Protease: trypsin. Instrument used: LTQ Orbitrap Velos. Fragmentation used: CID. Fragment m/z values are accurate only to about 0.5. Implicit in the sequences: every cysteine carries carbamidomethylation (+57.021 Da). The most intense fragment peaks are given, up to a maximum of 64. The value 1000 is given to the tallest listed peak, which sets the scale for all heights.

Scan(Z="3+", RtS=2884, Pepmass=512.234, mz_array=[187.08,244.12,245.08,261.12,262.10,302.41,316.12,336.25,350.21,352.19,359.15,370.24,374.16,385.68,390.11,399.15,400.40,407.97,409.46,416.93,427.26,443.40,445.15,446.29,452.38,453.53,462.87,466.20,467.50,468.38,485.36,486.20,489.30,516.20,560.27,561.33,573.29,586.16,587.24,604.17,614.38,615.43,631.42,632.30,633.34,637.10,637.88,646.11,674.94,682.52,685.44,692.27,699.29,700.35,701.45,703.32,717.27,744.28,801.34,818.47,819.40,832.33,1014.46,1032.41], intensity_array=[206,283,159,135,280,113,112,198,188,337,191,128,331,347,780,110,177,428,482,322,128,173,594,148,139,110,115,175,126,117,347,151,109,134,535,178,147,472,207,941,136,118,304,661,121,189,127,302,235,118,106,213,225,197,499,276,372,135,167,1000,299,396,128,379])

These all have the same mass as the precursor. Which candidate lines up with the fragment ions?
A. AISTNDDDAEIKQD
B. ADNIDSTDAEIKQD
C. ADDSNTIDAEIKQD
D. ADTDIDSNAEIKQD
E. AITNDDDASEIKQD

C fits best.

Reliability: 0.99
Peak annotations: {"818.47": "y7", "604.17": "b6", "390.11": "y3", "632.30": "y5", "701.45": "b13(2+)", "409.46": "y7(2+)", "586.16": "b6-H2O", "832.33": "b8", "1032.41": "b10 or y9", "717.27": "b7", "352.19": "y6(2+)", "416.93": "b8(2+)", "819.40": "y7 M+1", "262.10": "y2", "703.32": "y6", "674.94": "y12(2+)", "699.29": "b7-H2O", "692.27": "b13-H2O(2+)", "587.24": "b6-H2O M+1", "187.08": "b2", "359.15": "b7(2+)", "350.21": "b7-H2O(2+)", "466.20": "y8(2+)", "443.40": "b9-H2O(2+)", "801.34": "y7-NH3", "573.29": "b11(2+)", "452.38": "b9(2+)", "1014.46": "y9-H2O or b10-H2O", "633.34": "y5 M+1"}